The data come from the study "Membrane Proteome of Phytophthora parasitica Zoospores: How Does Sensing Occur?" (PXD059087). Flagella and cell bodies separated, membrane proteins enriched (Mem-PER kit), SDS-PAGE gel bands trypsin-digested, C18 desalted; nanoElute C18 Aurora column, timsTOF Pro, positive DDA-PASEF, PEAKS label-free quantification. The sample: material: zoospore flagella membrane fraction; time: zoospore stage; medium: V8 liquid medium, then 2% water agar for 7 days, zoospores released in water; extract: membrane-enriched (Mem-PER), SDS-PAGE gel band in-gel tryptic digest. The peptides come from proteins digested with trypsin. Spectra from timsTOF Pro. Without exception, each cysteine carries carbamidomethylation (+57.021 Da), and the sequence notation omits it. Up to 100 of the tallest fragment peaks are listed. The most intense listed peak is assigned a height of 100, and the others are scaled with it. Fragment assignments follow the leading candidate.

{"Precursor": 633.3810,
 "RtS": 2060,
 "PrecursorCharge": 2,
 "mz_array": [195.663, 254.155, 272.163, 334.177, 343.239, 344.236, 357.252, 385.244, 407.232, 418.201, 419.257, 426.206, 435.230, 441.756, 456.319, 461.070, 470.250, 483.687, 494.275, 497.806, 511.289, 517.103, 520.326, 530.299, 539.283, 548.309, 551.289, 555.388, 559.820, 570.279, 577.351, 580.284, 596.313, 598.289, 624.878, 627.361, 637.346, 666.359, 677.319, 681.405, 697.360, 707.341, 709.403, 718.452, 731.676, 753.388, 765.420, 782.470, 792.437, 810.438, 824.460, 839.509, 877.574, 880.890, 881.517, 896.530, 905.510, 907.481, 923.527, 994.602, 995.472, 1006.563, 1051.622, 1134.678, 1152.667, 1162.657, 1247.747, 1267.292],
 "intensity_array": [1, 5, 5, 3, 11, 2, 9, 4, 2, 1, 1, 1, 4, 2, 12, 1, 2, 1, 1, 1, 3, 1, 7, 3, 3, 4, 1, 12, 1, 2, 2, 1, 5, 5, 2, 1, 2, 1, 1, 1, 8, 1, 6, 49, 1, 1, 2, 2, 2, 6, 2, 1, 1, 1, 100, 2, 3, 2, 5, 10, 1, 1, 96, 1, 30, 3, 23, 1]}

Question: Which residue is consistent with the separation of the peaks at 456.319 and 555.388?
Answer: The step is 99.069; valine (V) has residue mass 99.068 and matches it.

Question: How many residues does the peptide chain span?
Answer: Peptide length = 11 residues.

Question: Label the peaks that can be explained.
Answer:
272.163 → b3
334.177 → int(GLY)
343.239 → y3
357.252 → a4
385.244 → b4
426.206 → int(YYV)
456.319 → y4
497.806 → y8^2
530.299 → b5-18
548.309 → b5
555.388 → y5
718.452 → y6
792.437 → b7-18
810.438 → b7
881.517 → y7
905.510 → b8-18
923.527 → b8
994.602 → y8
1051.622 → y9
1152.667 → y10

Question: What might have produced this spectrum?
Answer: LTGLYYVLPVK [high, 99%]

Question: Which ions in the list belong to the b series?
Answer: b3, b4, b5, b7 and b8.

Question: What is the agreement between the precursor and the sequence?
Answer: Theory gives m/z 633.3788; the error is then +3.4 ppm.